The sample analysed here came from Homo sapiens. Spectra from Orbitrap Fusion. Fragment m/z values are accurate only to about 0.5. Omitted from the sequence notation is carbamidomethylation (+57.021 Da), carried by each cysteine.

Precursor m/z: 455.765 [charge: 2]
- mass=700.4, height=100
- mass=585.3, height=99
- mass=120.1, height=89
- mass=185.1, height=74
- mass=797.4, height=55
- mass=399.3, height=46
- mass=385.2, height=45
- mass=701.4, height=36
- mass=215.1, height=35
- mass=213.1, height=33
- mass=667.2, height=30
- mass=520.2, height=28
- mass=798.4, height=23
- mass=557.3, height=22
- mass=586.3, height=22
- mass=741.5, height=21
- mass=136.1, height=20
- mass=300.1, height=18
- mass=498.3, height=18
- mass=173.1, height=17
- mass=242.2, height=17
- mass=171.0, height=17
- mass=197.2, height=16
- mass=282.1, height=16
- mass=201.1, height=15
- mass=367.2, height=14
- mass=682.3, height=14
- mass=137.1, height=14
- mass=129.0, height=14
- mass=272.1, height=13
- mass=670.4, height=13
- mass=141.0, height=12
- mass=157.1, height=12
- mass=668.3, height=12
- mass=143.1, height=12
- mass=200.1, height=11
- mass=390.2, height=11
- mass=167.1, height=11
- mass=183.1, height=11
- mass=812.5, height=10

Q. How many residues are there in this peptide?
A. It has 8 residues.

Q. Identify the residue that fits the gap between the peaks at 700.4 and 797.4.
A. Gap of 97.0 observed, consistent with residue mass 97.1 for proline (P).

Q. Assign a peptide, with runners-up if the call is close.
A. IPDSIISR[Label:13C(6)15N(4)]
Reliability: 99%
Other contenders: nothing close

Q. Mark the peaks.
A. y1+ at 185.1, y2+ at 272.1, y3+ at 385.2, y4+ at 498.3, y5+ at 585.3, y6+ at 700.4, y7+ at 797.4, y7++ at 399.3, y1-H2O+ at 167.1, y3-H2O+ at 367.2, y6-H2O+ at 682.3, a2+ at 183.1, y5+ 13C at 586.3, y6+ 13C at 701.4, y7+ 13C at 798.4

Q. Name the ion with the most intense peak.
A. m/z 700.4 is assigned as y6+, that is, the last 6 residues (DSIISR), charge 1+.

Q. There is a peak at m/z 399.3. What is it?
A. It is y7++ at m/z 399.3: the last 7 residues (PDSIISR), charge 2+.